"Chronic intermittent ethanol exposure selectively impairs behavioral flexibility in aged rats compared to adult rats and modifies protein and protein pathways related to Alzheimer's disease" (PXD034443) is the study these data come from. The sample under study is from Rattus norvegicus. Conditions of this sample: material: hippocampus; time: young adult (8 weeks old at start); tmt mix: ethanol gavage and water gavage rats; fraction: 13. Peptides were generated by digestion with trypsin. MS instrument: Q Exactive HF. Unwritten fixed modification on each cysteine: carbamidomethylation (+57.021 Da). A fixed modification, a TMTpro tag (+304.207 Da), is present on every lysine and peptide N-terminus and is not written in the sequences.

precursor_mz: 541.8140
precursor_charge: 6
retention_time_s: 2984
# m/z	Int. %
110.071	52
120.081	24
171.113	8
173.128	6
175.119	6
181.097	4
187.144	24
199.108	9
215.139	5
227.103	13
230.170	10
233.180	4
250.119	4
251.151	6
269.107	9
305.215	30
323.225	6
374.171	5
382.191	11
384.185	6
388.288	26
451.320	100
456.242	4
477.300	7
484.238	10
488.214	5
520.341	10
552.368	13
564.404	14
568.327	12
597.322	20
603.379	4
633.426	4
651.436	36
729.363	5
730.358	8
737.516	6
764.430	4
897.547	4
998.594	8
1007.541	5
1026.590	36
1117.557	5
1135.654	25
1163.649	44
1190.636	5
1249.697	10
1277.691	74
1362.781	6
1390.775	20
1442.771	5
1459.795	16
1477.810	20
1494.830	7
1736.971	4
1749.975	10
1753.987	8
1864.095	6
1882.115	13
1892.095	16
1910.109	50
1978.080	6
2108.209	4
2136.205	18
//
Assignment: KCEHNLSKPEFNPTSIK (0.99)
Modifications: only the fixed ones | Formula: C120[13C]28H241N29[15N]8O40S | Monoisotopic mass: 3244.8384 Da | Explained intensity: 72% | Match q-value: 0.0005 | Measured neutral mass: 3244.840 Da | Stretches of unproven order: P9-E10, F11-T14
Peak annotations:
y1: 451.320
y2: 564.404
y3: 651.436
b1: 737.516
b2: 897.547
b3: 1026.590
b4: 1163.649
b5: 1277.691
b6: 1390.775
b7: 1477.810
b8: 1910.109
b10: 2136.205
y3-H2O: 633.426
b7-H2O: 1459.795
b8-H2O: 1892.095
a3: 998.594
a4: 1135.654
a5: 1249.697
a6: 1362.781
a8: 1882.115
a10: 2108.209
int PT-CO: 171.113
int PT-H2O: 181.097
int PT: 199.108
int PE: 227.103
int PEF: 374.171
int PEFN: 488.214
int SK: 520.341
H immonium: 110.071
F immonium: 120.081
intact tag: 305.215